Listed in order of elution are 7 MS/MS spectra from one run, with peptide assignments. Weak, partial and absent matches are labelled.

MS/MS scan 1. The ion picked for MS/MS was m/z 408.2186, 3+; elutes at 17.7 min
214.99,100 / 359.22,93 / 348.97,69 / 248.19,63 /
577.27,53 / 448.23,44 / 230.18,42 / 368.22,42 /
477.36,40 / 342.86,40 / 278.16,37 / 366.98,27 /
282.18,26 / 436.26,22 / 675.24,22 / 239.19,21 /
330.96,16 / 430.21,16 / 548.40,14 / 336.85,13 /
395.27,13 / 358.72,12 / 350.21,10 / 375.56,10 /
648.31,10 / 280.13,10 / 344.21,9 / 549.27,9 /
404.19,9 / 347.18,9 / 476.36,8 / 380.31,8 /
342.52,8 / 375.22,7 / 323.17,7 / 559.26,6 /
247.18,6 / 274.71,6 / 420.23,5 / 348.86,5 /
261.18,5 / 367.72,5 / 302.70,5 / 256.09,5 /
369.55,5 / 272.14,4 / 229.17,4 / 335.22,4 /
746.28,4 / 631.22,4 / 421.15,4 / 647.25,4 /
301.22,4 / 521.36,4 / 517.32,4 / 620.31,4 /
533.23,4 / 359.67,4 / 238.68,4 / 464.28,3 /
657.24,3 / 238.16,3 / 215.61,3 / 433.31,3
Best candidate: R(+6.02)DS(+79.97)TEAPK(+4.03)PK(+4.03)
Match probability: 90%
Competing matches: R(+6.02)DST(+79.97)EAPK(+4.03)PK(+4.03) (10%)
Same sequence; the site is what is uncertain.
Modified residues: a heavy SILAC label on R1, phosphorylation on S3, a SILAC label on K8 and a SILAC label on K10; Chemical formula: C41[13C]6H74[2H]8N15O20P; Theoretical neutral mass: 1221.6302 Da; Source protein: Integrator complex subunit 1 (INTS1, Q8N201); Measured neutral mass: 1221.634 Da
Ions assigned (top candidate):
* 248.19 = y2
* 577.27 = b5-H3PO4
* 448.23 = b4-H3PO4
* 230.18 = y2-H2O
* 477.36 = y4
* 278.16 = b2
* 675.24 = b5
* 239.19 = y4++
* 548.40 = y5
* 648.31 = b6-H3PO4
* 347.18 = b3-H3PO4
* 380.31 = y3
* 274.71 = y5++
* 746.28 = b6
* 647.25 = a5
* 301.22 = internal APK(+4.03)
* 657.24 = b5-H2O

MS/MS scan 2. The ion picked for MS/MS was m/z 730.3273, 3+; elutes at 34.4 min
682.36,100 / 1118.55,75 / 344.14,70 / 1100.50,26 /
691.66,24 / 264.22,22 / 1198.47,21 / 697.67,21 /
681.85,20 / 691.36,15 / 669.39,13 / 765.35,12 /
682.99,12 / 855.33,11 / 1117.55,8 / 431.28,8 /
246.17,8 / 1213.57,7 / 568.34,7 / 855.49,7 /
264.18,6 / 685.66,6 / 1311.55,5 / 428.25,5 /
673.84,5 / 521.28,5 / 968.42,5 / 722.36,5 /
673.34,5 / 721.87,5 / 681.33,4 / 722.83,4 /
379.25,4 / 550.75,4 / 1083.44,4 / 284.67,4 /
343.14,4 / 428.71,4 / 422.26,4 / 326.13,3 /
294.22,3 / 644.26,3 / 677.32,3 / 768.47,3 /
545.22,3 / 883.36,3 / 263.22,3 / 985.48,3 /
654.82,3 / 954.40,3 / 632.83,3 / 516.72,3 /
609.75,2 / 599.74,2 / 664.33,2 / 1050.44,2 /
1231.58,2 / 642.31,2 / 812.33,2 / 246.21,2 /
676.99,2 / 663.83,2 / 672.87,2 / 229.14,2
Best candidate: R(+6.02)EEQTDTS(+79.97)DGESVTHHIR(+6.02)
Match probability: 55%
Competing matches: R(+6.02)EEQTDT(+79.97)SDGESVTHHIR(+6.02) (35%)
Same sequence; the site is what is uncertain.
Source protein: Guanine nucleotide-binding protein-like 1 (GNL1, P36915); Measured neutral mass: 2187.960 Da
Ions assigned (top candidate):
* 697.67 = p-H3PO4+++
* 669.39 = y5
* 765.35 = b6
* 431.28 = y3
* 568.34 = y4
* 855.49 = y7
* 264.18 = a2
* 428.25 = y7++
* 521.28 = y9++
* 284.67 = y4++
* 294.22 = y2
* 768.47 = y6
* 664.33 = y12-H3PO4++ isotope
* 1050.44 = b9-H3PO4
* 663.83 = y12-H3PO4++

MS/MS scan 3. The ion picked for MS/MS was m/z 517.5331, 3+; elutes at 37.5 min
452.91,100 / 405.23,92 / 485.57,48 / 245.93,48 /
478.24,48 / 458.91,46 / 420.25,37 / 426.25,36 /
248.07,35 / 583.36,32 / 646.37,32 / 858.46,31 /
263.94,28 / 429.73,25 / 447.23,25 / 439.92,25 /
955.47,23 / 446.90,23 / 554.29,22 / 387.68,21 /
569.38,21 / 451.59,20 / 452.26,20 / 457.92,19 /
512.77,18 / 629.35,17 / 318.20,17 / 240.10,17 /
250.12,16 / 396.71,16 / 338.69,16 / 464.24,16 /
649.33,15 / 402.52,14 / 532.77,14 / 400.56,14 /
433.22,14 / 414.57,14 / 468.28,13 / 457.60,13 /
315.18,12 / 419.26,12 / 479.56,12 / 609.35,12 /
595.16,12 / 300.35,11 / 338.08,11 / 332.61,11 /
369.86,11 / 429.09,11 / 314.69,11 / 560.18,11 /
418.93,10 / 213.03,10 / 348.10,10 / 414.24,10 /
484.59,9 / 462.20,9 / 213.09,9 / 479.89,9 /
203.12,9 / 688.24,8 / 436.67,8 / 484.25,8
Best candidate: SC(+57.02)T(+79.97)PS(+79.97)PDQISHR(+6.02)
Match probability: 80%
Competing matches: S(+79.97)C(+57.02)TPS(+79.97)PDQISHR(+6.02) (15%)
Same sequence; the site is what is uncertain.
Source protein: Zinc finger CCCH-type antiviral protein 1 (ZC3HAV1, Q7Z2W4); Measured neutral mass: 1549.577 Da
Ions assigned (top candidate):
* 405.23 = y3
* 248.07 = b2
* 646.37 = y5
* 858.46 = y7
* 429.73 = y7++
* 512.77 = y9-H3PO4++
* 629.35 = y5-NH3
* 318.20 = y2
* 464.24 = y8-H3PO4++
* 315.18 = y5-NH3++
* 595.16 = b5-H3PO4
* 429.09 = b3
* 314.69 = y5-H2O++
* 203.12 = y3++

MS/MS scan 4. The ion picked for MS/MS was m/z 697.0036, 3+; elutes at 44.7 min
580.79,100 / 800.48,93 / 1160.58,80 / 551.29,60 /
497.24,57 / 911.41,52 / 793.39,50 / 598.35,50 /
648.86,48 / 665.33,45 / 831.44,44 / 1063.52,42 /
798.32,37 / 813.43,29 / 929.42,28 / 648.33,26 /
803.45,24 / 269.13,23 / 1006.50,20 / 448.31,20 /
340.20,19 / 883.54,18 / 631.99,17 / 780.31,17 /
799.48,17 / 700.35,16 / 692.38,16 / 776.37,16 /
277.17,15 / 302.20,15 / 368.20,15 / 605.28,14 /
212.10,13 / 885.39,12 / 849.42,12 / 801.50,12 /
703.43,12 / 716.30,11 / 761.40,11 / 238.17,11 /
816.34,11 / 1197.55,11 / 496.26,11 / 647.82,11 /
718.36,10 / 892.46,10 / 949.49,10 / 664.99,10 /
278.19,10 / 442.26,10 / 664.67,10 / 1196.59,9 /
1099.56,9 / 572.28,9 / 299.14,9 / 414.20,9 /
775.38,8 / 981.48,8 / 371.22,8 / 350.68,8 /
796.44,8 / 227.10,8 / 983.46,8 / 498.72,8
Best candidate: R(+6.02)NPSS(+79.97)STLPGGGVQNPSADR(+6.02)
Match probability: 40%
Competing matches: R(+6.02)NPS(+79.97)SSTLPGGGVQNPSADR(+6.02) (40%); R(+6.02)NPSSS(+79.97)TLPGGGVQNPSADR(+6.02) (15%)
Same sequence; the site is what is uncertain.
Source protein: ADP-ribosylation factor-binding protein GGA2 (GGA2, Q9UJY4); Measured neutral mass: 2087.989 Da
Ions assigned (top candidate):
* 580.79 = y12++
* 1160.58 = y12
* 551.29 = y5
* 911.41 = b8-H2O
* 793.39 = y7
* 665.33 = y6
* 831.44 = b8-H3PO4
* 1063.52 = y11
* 798.32 = b7-H2O
* 929.42 = b8
* 269.13 = internal PGGG
* 1006.50 = y10
* 776.37 = y7-NH3
* 277.17 = b2
* 368.20 = internal PGGGV
* 212.10 = internal NP
* 816.34 = b7
* 1197.55 = b12
* 496.26 = internal PGGGVQ
* 718.36 = b7-H3PO4
* 892.46 = y8
* 949.49 = y9
* 1099.56 = b12-H3PO4
* 572.28 = y12-NH3++
* 299.14 = internal NPS
* 775.38 = y7-H2O

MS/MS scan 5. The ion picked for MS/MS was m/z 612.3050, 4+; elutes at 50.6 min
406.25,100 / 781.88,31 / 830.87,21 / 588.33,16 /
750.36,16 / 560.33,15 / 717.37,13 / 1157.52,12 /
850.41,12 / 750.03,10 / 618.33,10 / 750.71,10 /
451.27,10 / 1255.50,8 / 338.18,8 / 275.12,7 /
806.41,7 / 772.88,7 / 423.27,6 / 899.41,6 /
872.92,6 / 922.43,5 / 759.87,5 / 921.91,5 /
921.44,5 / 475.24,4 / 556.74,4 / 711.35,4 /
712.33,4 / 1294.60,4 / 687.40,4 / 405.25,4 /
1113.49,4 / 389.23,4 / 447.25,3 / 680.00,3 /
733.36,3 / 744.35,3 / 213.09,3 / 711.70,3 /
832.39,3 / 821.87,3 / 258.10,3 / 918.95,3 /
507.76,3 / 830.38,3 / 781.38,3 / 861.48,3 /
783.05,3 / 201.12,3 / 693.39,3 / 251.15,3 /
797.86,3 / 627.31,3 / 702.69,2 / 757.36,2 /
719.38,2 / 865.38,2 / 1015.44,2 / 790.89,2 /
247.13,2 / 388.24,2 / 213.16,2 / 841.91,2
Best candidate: VVLSLHHPPDR(+6.02)TS(+79.97)DSTPDPQR(+6.02)
Match probability: 70%
Competing matches: VVLSLHHPPDR(+6.02)T(+79.97)SDSTPDPQR(+6.02) (30%)
Same sequence; the site is what is uncertain.
Source protein: Nuclear pore complex protein Nup98-Nup96 (NUP98, P52948); Measured neutral mass: 2445.191 Da
Ions assigned (top candidate):
* 406.25 = y3
* 781.88 = y14-H3PO4++
* 830.87 = y14++
* 750.36 = y19+++ isotope
* 850.41 = y15-H3PO4++
* 750.03 = y19+++
* 618.33 = y5
* 451.27 = internal LSLH
* 338.18 = internal SLH
* 275.12 = internal HH
* 806.41 = y7
* 899.41 = y15++
* 922.43 = y8 isotope
* 921.44 = y8
* 475.24 = internal SLHH
* 712.33 = y18+++
* 389.23 = y3-NH3
* 733.36 = y13-H3PO4++
* 213.09 = internal PD
* 821.87 = y14-H2O++
* 918.95 = y16-H3PO4++
* 783.05 = y20+++
* 201.12 = internal LS
* 251.15 = internal LH
* 627.31 = y11-H3PO4++
* 719.38 = y6
* 247.13 = internal HH-CO
* 388.24 = y3-H2O
* 213.16 = internal VL

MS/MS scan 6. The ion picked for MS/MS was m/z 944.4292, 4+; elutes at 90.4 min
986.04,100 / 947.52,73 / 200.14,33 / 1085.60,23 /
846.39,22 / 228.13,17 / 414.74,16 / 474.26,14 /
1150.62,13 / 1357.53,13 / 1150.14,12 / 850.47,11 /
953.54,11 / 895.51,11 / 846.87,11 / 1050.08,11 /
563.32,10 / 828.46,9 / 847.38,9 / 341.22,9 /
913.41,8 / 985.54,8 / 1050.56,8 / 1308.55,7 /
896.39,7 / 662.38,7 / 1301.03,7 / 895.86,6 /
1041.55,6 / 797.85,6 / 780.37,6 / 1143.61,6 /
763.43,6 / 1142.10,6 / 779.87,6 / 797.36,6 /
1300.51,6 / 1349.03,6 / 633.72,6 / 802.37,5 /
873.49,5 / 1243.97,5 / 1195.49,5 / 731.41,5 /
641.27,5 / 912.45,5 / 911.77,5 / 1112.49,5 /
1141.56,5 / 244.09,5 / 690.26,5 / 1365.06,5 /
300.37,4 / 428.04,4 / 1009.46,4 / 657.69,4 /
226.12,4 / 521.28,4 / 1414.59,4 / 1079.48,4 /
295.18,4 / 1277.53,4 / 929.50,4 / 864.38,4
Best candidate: NLLEEN(+0.98)FEEHS(+79.97)M(+15.99)SPEREMGNENIPSTVSTISR selected as M+1
Match probability: 25%
Competing matches: NLLEENFEEHS(+79.97)M(+15.99)SPEREMGN(+0.98)ENIPSTVSTISR selected as M+1 (25%); NLLEENFEEHSM(+15.99)S(+79.97)PEREMGNENIPSTVSTISR selected as M+2 (15%); NLLEENFEEHS(+79.97)M(+15.99)SPEREMGNEN(+0.98)IPSTVSTISR selected as M+1 (10%); something unlisted (25%)
Measured neutral mass: 3773.688 Da (M+1 peak)
Ions assigned (top candidate):
* 947.52 = y9
* 200.14 = a2
* 228.13 = b2
* 474.26 = y9++
* 1357.53 = b22++
* 850.47 = y8
* 563.32 = y5
* 341.22 = b3
* 1308.55 = b22-H3PO4++
* 662.38 = y6
* 763.43 = y7
* 1300.51 = b21++
* 929.50 = y9-H2O

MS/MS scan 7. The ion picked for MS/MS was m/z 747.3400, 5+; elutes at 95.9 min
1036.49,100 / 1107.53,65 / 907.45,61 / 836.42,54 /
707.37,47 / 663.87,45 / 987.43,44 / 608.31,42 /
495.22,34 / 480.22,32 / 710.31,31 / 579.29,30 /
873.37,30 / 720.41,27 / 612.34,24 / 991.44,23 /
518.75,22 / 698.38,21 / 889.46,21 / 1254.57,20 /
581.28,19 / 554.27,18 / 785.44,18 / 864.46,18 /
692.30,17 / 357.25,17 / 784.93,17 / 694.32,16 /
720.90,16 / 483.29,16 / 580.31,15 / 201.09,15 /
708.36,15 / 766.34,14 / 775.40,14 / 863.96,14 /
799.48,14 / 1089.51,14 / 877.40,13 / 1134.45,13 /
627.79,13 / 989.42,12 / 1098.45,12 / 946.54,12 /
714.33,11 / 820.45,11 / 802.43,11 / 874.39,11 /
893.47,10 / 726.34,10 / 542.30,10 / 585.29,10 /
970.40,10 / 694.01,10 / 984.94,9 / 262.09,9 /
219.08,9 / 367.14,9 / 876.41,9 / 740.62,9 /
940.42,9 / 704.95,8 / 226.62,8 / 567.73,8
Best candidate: HNDIVDS(+79.97)DS(+79.97)DAEDR(+6.02)GTLSAELTAAHFGGGGGLLHK(+4.03)
Match probability: 45%
Competing matches: HNDIVDS(+79.97)DSDAEDR(+6.02)GT(+79.97)LSAELTAAHFGGGGGLLHK(+4.03) (20%); HNDIVDSDS(+79.97)DAEDR(+6.02)GT(+79.97)LSAELTAAHFGGGGGLLHK(+4.03) (15%); HNDIVDS(+79.97)DSDAEDR(+6.02)GTLS(+79.97)AELTAAHFGGGGGLLHK(+4.03) (5%); something unlisted (15%)
Same sequence; the site is what is uncertain.
Source protein: Nucleolar protein 14 (NOP14, P78316); Measured neutral mass: 3731.664 Da
Ions assigned (top candidate):
* 663.87 = y14++
* 480.22 = b4
* 579.29 = b5
* 720.41 = y15++
* 785.44 = y16++ isotope
* 864.46 = y18++ isotope
* 784.93 = y16++
* 694.32 = b6
* 863.96 = y18++
* 799.48 = y9
* 1098.45 = b20-H3PO4++
* 946.54 = y10
* 820.45 = y17++
* 542.30 = y11++
* 367.14 = b3

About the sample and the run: The specimen is from Homo sapiens. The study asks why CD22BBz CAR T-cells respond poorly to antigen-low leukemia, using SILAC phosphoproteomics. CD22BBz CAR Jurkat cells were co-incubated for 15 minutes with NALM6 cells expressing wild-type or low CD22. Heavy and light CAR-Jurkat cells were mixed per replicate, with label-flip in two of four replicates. Enzymatic digestion was performed using trypsin. Spectra from Q Exactive HF-X, fragmentation method HCD.